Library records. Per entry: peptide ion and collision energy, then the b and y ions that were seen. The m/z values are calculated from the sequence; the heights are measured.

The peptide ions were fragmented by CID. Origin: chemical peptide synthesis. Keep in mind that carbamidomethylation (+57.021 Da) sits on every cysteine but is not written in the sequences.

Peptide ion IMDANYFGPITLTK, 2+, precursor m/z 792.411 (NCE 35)
248.1605 3 y2
360.1588 5 b3
361.2445 5 y3
431.1959 4 b4
462.2922 16 y4
545.2388 7 b5
575.3763 3 y5
577.3162 4 y10^2
670.3483 4 y12^2
672.4291 19 y6
708.3021 24 b6
729.4505 81 y7
735.8685 7 y13^2
855.3705 14 b7
876.5189 100 y8
912.3920 5 b8
1009.4448 4 b9
1039.5823 30 y9
1122.5288 9 b10
1153.6252 24 y10
1223.5765 4 b11
1224.6624 11 y11
1336.6606 4 b12
1339.6892 30 y12
1437.7083 5 b13

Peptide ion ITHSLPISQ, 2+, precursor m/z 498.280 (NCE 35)
147.0764 11 y1
215.1390 1 b2
234.1084 70 y2
276.6606 2 b5^2
325.1870 1 b6^2
347.1925 4 y3
352.1979 3 b3
381.7291 3 b7^2
391.2138 2 y7^2
425.2451 4 b8^2
439.2299 7 b4
441.7376 1 y8^2
444.2453 87 y4
552.3140 68 b5
557.3293 4 y5
644.3614 4 y6
649.3668 5 b6
762.4509 100 b7
781.4203 2 y7
849.4828 51 b8

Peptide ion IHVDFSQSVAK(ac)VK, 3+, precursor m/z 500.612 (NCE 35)
147.1128 1 y1
244.1656 3 y4^2
246.1812 3 y2
251.1503 4 b2
293.6998 6 y5^2
337.2158 11 y6^2
350.2187 7 b3
401.2451 9 y7^2
414.2060 24 b7^2
416.2867 17 y3
444.7611 2 y8^2
457.7220 29 b8^2
465.2456 10 b4
487.3239 100 y4
507.2562 4 b9^2
518.2953 1 y9^2
542.7747 15 b10^2
586.3923 26 y5
612.3140 7 b5
625.3430 4 y11^2
627.8275 9 b11^2
673.4243 36 y6
677.3617 21 b12^2
693.8724 30 y12^2
699.3461 11 b6
801.4829 2 y7
827.4046 9 b7
914.4366 6 b8

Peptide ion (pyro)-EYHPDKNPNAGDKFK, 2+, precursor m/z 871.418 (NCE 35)
294.1812 8 y2
412.1616 79 b3
422.2762 25 y3
438.7323 3 y8^2
509.2143 3 b4
537.3031 5 y4
559.8013 6 y10^2
574.7596 3 b10^2
594.3246 16 y5
617.3148 2 y11^2
624.2413 81 b5
660.7838 14 b12^2
665.3617 35 y6
724.8313 20 b13^2
734.3706 23 y13^2
752.3362 39 b6
779.4046 9 y7
798.3655 46 b14^2
876.4574 22 y8
963.4319 2 b8
990.5003 55 y9
1077.4749 13 b9
1118.5953 69 y10
1148.5120 18 b10
1205.5334 6 b11
1233.6222 8 y11
1320.5603 54 b12
1330.6750 100 y12
1448.6553 10 b13

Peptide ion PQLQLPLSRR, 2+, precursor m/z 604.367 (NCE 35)
175.1190 23 y1
226.1186 100 b2
314.6981 5 y5^2
331.2201 5 y2
339.2027 52 b3
371.2401 4 y6^2
418.2521 11 y3
435.2694 7 y7^2
467.2613 59 b4
491.8115 48 y8^2
517.3113 7 b9^2
531.3362 8 y4
555.8408 24 y9^2
580.3453 67 b5
628.3889 81 y5
677.3981 5 b6
741.4730 37 y6
790.4822 5 b7
869.5316 21 y7
877.5142 4 b8
982.6156 23 y8
1033.6152 88 b9

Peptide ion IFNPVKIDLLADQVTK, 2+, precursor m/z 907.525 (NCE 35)
375.2027 8 b3
475.2875 23 y4
501.7769 15 y9^2
520.8106 8 b9^2
571.3239 15 b5
590.3144 15 y5
612.8712 23 b11^2
622.3665 15 y11^2
661.3515 38 y6
671.9006 8 y12^2
699.4188 23 b6
720.4271 77 y13^2
774.4356 31 y7
777.4485 62 y14^2
783.9481 15 b14^2
812.5029 31 b7
834.4720 23 b15^2
850.9827 54 y15^2
887.5197 92 y8
927.5298 38 b8
1002.5466 85 y9
1040.6139 23 b9
1115.6306 100 y10
1153.6980 23 b10
1224.7351 15 b11
1243.7256 46 y11
1339.7620 38 b12
1342.7941 8 y12
1439.8468 54 y13
1553.8898 8 y14
1566.8890 15 b14
1667.9366 31 b15

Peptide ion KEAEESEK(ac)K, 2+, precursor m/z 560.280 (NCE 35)
229.6159 2 b4^2
258.1448 13 b2
317.2183 3 y2
329.1819 2 b3
396.1927 5 y6^2
402.1745 2 b7^2
431.7113 11 y7^2
446.2609 10 y3
458.2245 3 b4
487.2273 3 b8^2
496.2326 3 y8^2
533.2930 59 y4
587.2672 4 b5
662.3356 100 y5
674.2991 2 b6
791.3781 2 y6
803.3417 3 b7
862.4153 21 y7
973.4473 6 b8
991.4578 8 y8

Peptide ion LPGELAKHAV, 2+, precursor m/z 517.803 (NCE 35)
189.1234 2 y2
211.1441 3 b2
326.1823 9 y3
397.2082 7 b4
412.7349 9 y8^2
423.7452 4 b8^2
454.2773 4 y4
459.2638 46 b9^2
461.2613 100 y9^2
510.2922 2 b5
525.3143 3 y5
581.3293 3 b6
638.3984 8 y6
709.4243 9 b7
767.4410 2 y7
824.4625 13 y8
846.4832 2 b8
917.5203 3 b9
921.5153 3 y9